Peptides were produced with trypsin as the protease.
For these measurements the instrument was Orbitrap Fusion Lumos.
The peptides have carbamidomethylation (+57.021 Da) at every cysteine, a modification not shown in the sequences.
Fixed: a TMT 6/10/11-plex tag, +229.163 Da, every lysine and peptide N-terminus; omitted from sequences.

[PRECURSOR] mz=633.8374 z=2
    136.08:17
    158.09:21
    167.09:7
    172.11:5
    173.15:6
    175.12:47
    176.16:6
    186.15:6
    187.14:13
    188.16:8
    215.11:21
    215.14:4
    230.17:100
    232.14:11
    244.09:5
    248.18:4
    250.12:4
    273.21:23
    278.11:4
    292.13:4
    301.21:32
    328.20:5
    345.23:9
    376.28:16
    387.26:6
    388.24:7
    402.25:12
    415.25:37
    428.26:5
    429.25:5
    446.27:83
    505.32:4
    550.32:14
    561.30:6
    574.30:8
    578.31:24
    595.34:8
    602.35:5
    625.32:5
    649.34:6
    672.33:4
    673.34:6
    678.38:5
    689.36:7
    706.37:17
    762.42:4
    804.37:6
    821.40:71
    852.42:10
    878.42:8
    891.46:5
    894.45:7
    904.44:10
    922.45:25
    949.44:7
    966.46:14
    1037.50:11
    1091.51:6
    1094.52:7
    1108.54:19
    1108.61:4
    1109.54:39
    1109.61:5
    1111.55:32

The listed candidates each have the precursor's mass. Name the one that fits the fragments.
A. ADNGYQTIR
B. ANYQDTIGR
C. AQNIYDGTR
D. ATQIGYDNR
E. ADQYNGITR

B fits best. Matching b and y ions: 4 for A, 14 for B, 3 for C, 3 for D and 6 for E.

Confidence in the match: very strong
Assigned peaks:
- immonium Y, 136.08
- y1-NH3, 158.09
- y1, 175.12
- int. TI-CO, 187.14
- y2-NH3, 215.11
- int. TI, 215.14
- intact tag, 230.17
- y2, 232.14
- int. QD, 244.09
- int. NY-CO, 250.12
- a1, 273.21
- int. NY, 278.11
- int. YQ, 292.13
- b1, 301.21
- y3-NH3, 328.20
- y3, 345.23
- a2, 387.26
- b2, 415.25
- y4-H2O, 428.26
- y4-NH3, 429.25
- y4, 446.27
- a3, 550.32
- y5, 561.30
- b3, 578.31
- prec-NH3++, 625.32
- y6-NH3, 672.33
- a4, 678.38
- y6, 689.36
- b4, 706.37
- b5-NH3, 804.37
- b5, 821.40
- y7, 852.42
- a6, 894.45
- b6-H2O, 904.44
- b6, 922.45
- y8-NH3, 949.44
- y8, 966.46